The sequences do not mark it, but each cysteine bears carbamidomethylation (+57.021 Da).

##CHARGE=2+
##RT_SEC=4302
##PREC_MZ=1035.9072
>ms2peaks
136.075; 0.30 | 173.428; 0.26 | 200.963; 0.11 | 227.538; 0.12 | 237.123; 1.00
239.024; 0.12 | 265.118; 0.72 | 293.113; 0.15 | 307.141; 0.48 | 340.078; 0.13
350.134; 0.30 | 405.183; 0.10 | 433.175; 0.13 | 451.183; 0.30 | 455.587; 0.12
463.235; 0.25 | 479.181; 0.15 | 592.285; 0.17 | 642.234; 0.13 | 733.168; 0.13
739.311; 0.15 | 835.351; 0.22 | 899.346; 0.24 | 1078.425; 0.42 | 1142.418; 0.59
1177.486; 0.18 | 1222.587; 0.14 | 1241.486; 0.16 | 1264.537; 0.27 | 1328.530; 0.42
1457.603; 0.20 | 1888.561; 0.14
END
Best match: TYADYESVNECM[+15.9949]EGVCK (0.99)
Molecular formula: C84H127N21O34S3
Theoretical neutral mass: 2069.8016 Da
Share of listed intensity explained: 75%
Backbone bonds with an ion: 10 of 16
Source protein: Enhancer of rudimentary homolog (ERH, P84090)
Location: 18-34
Taxon: Homo sapiens
Precursor neutral mass: 2069.800 Da
Order not shown by the fragments: T1-Y2, A3-D4, Y5-E6, N9-E10, G14-V15, C16-K17
Assigned peaks: immonium Y = 136.08, a2 = 237.12, b2 = 265.12, int(YE) = 293.11, y2 = 307.14, int(YAD) = 350.13, b4-H2O = 433.18, b4 = 451.18, y4 = 463.24, int(ADYE) = 479.18, y5 = 592.29, y6 = 739.31, y7 = 899.35, y9-CH4SO = 1078.43, y9 = 1142.42, y10 = 1241.49, y11-CH4SO = 1264.54, y11 = 1328.53

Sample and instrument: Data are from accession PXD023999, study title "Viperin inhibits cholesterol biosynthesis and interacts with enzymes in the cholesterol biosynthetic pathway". The biological source of the sample is Homo sapiens. The sample: strain: HEK293T; material: cells; genotype: 3x-FLAG-viperin overexpression; treatment: anti-FLAG pull-down; extract: anti-FLAG immunoprecipitation. The proteins had been digested by trypsin. Instrument and fragmentation method: Orbitrap Fusion, HCD.